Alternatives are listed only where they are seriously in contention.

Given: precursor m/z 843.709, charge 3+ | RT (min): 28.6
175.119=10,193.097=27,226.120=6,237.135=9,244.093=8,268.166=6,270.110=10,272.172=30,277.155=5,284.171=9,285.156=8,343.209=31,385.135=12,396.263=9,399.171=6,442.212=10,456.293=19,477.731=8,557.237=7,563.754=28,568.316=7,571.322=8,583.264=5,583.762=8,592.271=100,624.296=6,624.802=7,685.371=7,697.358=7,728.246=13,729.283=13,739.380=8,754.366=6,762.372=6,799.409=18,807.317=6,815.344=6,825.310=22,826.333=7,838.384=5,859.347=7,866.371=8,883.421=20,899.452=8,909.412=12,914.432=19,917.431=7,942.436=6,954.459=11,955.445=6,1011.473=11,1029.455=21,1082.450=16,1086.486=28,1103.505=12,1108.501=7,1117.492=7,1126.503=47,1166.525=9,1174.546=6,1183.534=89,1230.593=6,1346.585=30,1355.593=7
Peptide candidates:
  GYPGLKGDEGEAGDPGDDNNDIAPR (secure, 99%)
Share of listed intensity explained: 59%
Cleavages seen: 14 of 24
Protein: Collagen alpha-1(VI) chain (COL6A1, P12109)
Residues: 541-565
Order not shown by the fragments: G1-E9, G10-E11, G13-D14
Assignments:
175.119 → y1
272.172 → y2
343.209 → y3
456.293 → y4
571.322 → y5
685.371 → y6
799.409 → y7
914.432 → y8
1029.455 → y9
1086.486 → y10
1183.534 → y11
592.271 → y11++
1355.593 → y13
917.431 → b9
1103.505 → b11
1174.546 → b12
1346.585 → b14
277.155 → y5-H2O++
1166.525 → y11-NH3
583.264 → y11-H2O++
583.762 → y11-NH3++
193.097 → a2
244.093 → internal-AGD
268.166 → internal-PGL
270.110 → internal-GDP
385.135 → internal-DPGD
396.263 → internal-PGLK

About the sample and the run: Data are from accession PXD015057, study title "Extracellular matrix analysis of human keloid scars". Sample organism: Homo sapiens. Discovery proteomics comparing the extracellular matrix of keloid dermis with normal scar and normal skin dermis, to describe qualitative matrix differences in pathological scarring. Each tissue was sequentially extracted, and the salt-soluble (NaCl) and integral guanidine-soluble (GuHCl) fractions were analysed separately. The sample: material: dermis (de-epithelialized skin); extract: 0.5 M sodium chloride (loosely bound ECM fraction). Protease for the digest: trypsin. Run on Q Exactive.